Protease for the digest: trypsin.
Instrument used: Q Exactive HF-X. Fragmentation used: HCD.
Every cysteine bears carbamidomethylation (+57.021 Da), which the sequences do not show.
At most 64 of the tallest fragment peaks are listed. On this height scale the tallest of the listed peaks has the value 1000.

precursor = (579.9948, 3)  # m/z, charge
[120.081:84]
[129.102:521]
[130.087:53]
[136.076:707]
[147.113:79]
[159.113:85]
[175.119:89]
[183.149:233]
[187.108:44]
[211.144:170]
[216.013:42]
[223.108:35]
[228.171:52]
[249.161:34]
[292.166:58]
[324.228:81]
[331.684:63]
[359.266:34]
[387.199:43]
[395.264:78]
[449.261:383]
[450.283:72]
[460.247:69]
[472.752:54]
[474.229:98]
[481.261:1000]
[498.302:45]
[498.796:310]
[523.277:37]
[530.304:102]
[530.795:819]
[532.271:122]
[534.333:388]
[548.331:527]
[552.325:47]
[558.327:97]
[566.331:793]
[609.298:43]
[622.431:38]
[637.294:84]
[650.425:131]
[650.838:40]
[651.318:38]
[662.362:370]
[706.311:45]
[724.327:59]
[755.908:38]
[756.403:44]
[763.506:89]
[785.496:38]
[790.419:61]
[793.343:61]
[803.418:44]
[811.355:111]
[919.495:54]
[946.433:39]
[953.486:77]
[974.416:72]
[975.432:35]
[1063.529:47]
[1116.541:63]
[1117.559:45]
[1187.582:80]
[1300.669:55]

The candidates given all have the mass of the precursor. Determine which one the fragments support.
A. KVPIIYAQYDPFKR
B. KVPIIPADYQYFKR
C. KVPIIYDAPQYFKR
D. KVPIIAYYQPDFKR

KVPIIAYYQPDFKR, listed as D. Matched fragment ions of the b and y series: 11 for A, 7 for B, 7 for C and 14 for D.

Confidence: 99%
Peak labels: immonium F 120.081, immonium Y 136.076, y1 175.119, b2-NH3 211.144, b2 228.171, int. PII 324.228, y5++ 331.684, y6-NH3++ 387.199, int. PIIA 395.264, y3 450.283, b9-NH3++ 530.304, int. PIIAY 558.327, b6 622.431, y10++ 650.838, y5 662.362, y12++ 755.908, y12++ M+1 756.403, b7 785.496, y6 790.419, y7 953.486, y8 1116.541, y9 1187.582, y10 1300.669
Probable co-eluting peptide: RTESYSSYIYKVLK [z=3] - y1 147.113, y3 359.266, b4 474.229, b5 637.294, y5 650.425, b6 724.327, y6 763.506, b7 811.355, b8 974.416